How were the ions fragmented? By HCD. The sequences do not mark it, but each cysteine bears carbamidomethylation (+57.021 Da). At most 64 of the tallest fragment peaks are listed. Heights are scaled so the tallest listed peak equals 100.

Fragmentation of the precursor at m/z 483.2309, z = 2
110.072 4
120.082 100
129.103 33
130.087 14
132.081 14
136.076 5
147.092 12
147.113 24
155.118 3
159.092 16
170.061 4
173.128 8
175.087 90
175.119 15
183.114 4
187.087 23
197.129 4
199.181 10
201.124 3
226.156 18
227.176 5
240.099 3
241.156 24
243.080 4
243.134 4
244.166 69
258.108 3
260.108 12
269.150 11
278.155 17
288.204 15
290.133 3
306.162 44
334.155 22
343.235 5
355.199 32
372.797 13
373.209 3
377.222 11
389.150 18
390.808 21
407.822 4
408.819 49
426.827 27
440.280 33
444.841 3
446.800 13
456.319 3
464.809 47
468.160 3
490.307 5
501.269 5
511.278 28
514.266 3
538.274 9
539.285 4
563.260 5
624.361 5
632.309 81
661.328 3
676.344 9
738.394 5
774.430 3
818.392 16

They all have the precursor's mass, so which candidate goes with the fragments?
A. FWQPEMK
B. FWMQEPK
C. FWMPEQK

B.

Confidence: 99%
Peak assignments: 120.082: Imm-F; 129.103: y1-H2O; 130.087: y1-NH3; 147.113: y1; 159.092: Imm-W; 226.156: y2-H2O; 244.166: y2; 306.162: a2; 334.155: b2; 355.199: y3-H2O; 373.209: y3; 389.150: int MQE; 501.269: y4; 632.309: y5; 818.392: y6